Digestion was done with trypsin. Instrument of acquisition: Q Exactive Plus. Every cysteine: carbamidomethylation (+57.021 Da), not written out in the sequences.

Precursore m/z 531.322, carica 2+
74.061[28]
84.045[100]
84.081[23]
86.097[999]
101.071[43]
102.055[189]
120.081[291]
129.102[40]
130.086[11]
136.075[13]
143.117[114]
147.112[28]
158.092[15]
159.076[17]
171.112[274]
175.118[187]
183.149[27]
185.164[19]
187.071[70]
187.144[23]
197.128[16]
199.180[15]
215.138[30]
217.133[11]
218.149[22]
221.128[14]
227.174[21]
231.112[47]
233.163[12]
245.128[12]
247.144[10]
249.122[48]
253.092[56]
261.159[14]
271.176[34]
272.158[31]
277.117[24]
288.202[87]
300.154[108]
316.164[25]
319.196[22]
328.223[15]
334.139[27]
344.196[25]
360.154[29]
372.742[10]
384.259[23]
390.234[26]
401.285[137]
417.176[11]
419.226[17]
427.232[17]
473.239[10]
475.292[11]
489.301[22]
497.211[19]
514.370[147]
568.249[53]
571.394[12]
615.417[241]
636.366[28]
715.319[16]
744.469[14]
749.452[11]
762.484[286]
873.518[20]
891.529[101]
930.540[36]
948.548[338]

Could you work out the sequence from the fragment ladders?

The precursor, m/z 531.322 with charge state 2+, has neutral mass 1060.629 Da.

y series from the C-terminal end, starting value H2O + H+ (19.018):
y1 175.118: +156.100 = R
y2 288.202: +113.084 = L/I
y3 401.285: +113.083 = L/I
y4 514.370: +113.085 = L/I
y5 615.417: +101.047 = T
y6 762.484: +147.067 = F
y7 891.529: +129.045 = E
y8 948.548: +57.019 = G
The whole peptide (MH+) lies 113.09 above the last y ion, matching L/I

b ladder, read from the N-terminal end, beginning with a proton (1.007):
b2 171.112: +170.105 = a gap, perhaps A + V, or G + L/I
b3 300.154: +129.042 = E

Answer: the peptide is LGEFTLLLR, with calculated mass 1060.628 Da. Caveat: nothing in these steps tells L from I.

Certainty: 0.99
Labelled peaks:
74.061,imm T
84.045,imm E-H2O
86.097,imm L/I
102.055,imm E
120.081,imm F
143.117,a2
158.092,y1-NH3
159.076,int. GE-CO
171.112,b2
175.118,y1
187.071,int. GE
187.144,int. TL-CO
197.128,int. TL-H2O
199.180,int. LL-CO
215.138,int. TL
221.128,int. FT-CO
227.174,int. LL
231.112,int. FT-H2O
249.122,int. FT
271.176,y2-NH3
272.158,a3
277.117,int. EF
288.202,y2
300.154,b3
328.223,int. TLL
334.139,int. GEF
372.742,y6-H2O^2+
384.259,y3-NH3
401.285,y3
475.292,int. FTLL
514.370,y4
615.417,y5
744.469,y6-H2O
762.484,y6
873.518,y7-H2O
891.529,y7
930.540,y8-H2O
948.548,y8